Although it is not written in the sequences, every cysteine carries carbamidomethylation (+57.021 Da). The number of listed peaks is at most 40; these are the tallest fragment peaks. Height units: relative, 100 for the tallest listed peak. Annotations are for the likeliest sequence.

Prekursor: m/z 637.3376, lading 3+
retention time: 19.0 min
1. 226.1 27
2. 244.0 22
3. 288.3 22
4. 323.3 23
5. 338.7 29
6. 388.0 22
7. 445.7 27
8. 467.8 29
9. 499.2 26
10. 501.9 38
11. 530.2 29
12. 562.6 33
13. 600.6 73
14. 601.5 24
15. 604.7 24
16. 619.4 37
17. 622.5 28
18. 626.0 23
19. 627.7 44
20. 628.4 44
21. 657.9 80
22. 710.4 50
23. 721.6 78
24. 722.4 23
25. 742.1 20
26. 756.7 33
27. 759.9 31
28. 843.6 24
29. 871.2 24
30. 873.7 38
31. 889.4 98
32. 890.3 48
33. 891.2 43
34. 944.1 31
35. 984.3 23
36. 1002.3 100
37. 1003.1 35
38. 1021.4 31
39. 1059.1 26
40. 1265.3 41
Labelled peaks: 388.0 is y4, 323.3 is y6++, 759.9 is y7, 889.4 is y8, 1002.3 is y9, 501.9 is y9++, 600.6 is y11++, 657.9 is y12++, 721.6 is y13++, 843.6 is y15++, 562.6 is y15+++, 338.7 is b3, 467.8 is b4, 1021.4 is b9, 1265.3 is b11, 499.2 is y5-H2O, 742.1 is y7-H2O, 871.2 is y8-H2O, 984.3 is y9-H2O, 445.7 is b8-H2O++ or y8++, 890.3 is y8 isotope, 1003.1 is y9 isotope
What it could be:
1) [Gln->pyro-Glu]-QINEKNPTLEDKEAVAK - 99%
Modifications: cyclisation to pyroglutamate on the N-terminus
Molecular formula: C82H136N22O30
Precursor mass error: +6.1 ppm
Intensity explained: 62%
Species: Trichococcus patagoniensis
Precursor neutral mass: 1908.991 Da

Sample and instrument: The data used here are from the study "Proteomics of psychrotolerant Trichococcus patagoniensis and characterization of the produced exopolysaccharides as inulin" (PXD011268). The sample was taken from Trichococcus patagoniensis. Sample details: strain: DSM 18806T; material: cells; treatment: growth at 0 °C; extract: French press lysate, in-gel tryptic digest; fraction: gel slice b. Peptides were produced with trypsin as the protease. Data were collected with CID fragmentation on LTQ Orbitrap. Expect fragment mass errors of up to 0.5 m/z.